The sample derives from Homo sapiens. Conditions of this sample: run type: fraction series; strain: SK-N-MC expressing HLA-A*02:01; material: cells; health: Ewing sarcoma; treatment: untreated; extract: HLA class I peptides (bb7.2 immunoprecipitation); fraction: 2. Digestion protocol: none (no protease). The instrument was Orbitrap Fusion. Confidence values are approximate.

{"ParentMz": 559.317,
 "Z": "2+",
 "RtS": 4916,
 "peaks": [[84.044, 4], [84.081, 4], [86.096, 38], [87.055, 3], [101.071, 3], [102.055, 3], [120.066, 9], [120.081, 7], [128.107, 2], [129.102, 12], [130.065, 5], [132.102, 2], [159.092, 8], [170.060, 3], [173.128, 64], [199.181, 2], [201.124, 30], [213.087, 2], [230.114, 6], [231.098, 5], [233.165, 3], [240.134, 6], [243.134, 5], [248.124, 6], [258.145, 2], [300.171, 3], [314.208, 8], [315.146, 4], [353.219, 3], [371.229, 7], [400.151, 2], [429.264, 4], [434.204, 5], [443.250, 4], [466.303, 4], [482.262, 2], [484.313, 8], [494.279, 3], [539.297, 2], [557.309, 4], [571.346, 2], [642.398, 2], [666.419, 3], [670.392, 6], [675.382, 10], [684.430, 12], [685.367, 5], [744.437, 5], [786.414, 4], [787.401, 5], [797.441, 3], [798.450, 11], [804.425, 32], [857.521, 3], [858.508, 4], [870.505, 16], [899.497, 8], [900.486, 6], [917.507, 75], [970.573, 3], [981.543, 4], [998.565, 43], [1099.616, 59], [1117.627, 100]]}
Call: SLIEKLWQT (0.99)
Formula: C52H84N12O15 | Cleavages seen: 7 of 8 | Source protein: Transcription factor RFX3 (RFX3, P48380) | Species: Homo sapiens | Neutral mass: 1116.619 Da | Stretches of unproven order: S1-L2
Marked peaks: Imm-E-H2O = 84.044, Imm-K-NH3 = 84.081, Imm-L/I = 86.096, Imm-Q = 101.071, y1-H2O = 102.055, y1 = 120.066, Imm-W = 159.092, a2 = 173.128, b2 = 201.124, y2-H2O = 230.114, y2-NH3 = 231.098, int. EK-H2O = 240.134, int. IE = 243.134, y2 = 248.124, int. EK = 258.145, int. LW = 300.171, b3 = 314.208, int. WQ = 315.146, int. IEK-H2O = 353.219, int. IEK = 371.229, y3 = 434.204, b4 = 443.250, int. LIEK = 484.313, int. EKLW = 557.309, b5 = 571.346, b6-H2O = 666.419, y5 = 675.382, b6 = 684.430, y6-H2O = 786.414, y6-NH3 = 787.401, y6 = 804.425, b7 = 870.505, y7-H2O = 899.497, y7-NH3 = 900.486, y7 = 917.507, a8 = 970.573, b8-NH3 = 981.543, b8 = 998.565, precursor = 1117.627